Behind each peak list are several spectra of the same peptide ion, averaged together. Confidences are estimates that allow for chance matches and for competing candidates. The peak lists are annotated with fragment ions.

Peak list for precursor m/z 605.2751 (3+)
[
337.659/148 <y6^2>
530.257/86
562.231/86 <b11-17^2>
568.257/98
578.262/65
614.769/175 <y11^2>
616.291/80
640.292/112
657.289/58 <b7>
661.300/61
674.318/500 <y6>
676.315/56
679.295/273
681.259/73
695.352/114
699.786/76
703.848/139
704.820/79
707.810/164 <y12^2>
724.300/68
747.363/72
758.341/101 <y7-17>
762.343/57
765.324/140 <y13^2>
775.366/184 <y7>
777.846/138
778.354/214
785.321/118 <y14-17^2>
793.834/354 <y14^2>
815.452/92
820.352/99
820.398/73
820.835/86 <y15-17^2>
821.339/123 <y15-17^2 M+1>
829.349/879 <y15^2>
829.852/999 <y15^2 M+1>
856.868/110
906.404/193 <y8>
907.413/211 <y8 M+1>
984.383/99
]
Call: GVAGDWANHMTPEMAAR, probability 99%
Bond coverage: 9 of 16

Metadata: The sample was obtained from Zea mays. Fragmentation method: CID.